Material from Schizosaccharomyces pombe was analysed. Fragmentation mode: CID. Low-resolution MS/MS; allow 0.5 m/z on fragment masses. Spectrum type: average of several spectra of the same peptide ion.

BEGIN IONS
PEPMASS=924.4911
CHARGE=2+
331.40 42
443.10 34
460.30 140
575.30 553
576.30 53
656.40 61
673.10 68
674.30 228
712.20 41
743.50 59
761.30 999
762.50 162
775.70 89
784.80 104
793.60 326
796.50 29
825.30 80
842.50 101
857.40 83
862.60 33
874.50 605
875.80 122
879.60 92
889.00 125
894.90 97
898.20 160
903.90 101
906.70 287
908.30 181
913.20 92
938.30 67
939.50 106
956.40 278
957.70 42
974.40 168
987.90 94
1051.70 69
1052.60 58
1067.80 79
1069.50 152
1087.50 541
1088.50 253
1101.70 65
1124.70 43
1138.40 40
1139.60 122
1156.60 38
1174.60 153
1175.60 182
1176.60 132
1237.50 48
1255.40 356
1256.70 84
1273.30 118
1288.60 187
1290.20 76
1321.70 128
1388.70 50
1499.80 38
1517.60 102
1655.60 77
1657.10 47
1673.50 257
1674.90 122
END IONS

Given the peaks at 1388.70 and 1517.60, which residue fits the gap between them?
Gap of 128.90 observed, consistent with residue mass 129.04 for glutamate (E).

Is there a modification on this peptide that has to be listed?
No, there is none to report.

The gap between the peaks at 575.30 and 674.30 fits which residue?
Difference 99.00, in line with valine (V) (residue mass 99.07).

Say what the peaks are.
{"y4": 460.30, "y5": 575.30, "y6": 674.30, "y7": 761.30, "y8": 874.50, "y10": 1088.50, "y11": 1175.60, "y12": 1288.60, "y15++": 793.60, "b9": 974.40, "b10": 1087.50, "b11": 1174.60, "b13": 1388.70, "b14": 1517.60, "y4-NH3": 443.10, "y8-NH3": 857.40, "b9-H2O": 956.40, "b10-H2O": 1069.50, "b11-H2O": 1156.60, "b14-H2O": 1499.80, "y5 iso1": 576.30, "y11 iso1": 1176.60}

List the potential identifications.
DFPSILSTILSVDEGVR
Conf.: 0.99

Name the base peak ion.
What appears at m/z 761.30 is y7, namely the last 7 residues (SVDEGVR), charge 1+.

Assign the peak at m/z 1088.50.
The identity of the m/z 1088.50 peak is y10: the last 10 residues (TILSVDEGVR), charge 1+.

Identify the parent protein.
Poly(A) RNA polymerase cid14 (cid14, Q9UTN3), residues 536 to 552.

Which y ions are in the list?
y4, y5, y6, y7, y8, y10, y11, y12 and y15.